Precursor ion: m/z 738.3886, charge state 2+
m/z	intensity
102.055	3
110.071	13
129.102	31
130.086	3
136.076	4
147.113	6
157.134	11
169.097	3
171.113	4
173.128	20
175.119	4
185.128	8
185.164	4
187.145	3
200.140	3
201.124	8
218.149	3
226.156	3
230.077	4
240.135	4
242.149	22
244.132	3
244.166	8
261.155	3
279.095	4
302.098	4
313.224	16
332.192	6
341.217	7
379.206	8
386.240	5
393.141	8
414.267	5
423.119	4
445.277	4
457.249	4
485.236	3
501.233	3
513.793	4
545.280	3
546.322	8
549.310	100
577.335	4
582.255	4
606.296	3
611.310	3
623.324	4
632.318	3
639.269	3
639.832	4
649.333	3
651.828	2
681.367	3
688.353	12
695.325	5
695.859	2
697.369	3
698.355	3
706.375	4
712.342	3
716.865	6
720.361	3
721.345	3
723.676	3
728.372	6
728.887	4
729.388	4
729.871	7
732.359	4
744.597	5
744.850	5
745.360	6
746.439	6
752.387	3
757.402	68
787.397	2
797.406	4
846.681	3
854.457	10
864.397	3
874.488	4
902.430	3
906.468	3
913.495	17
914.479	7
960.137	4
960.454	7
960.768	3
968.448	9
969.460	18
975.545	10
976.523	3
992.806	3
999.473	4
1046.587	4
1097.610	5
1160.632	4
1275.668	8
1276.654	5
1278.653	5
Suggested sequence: TVDNATQTVTIANK - 0.99
Modified residues: none
Mass error: -0.1 ppm
Share of listed intensity explained: 20%
Bonds covered: 11 of 13
Protein match: Uncharacterized protein (Amuc_1099, B2UR40)
Neutral mass: 1474.763 Da
Residues the ladder does not order: T1-V2, T8-V9
Matched peaks: 129.102 -> y1-H2O | 173.128 -> a2 | 975.545 -> y9 | 1275.668 -> y12 | 201.124 -> b2 | 546.322 -> y5 | 729.871 -> precursor-NH3++ | 332.192 -> y3 | 147.113 -> y1 | 746.439 -> y7 | 729.388 -> precursor-H2O++ | 874.488 -> y8 | 1046.587 -> y10 | 1160.632 -> y11 | 445.277 -> y4 | 130.086 -> y1-NH3 | 261.155 -> y2 | 244.132 -> y2-NH3 | 501.233 -> b5

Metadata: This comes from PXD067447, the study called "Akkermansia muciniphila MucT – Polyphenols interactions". The sample material stems from Akkermansia muciniphila ATCC BAA-835. The sample: strain: MucT (ATCC BAA-835); material: cells; medium: basal medium; treatment: vehicle control; time: 12 h. The proteins underwent trypsin digestion. Instrument used: Orbitrap Exploris 480. Fragmentation used: HCD.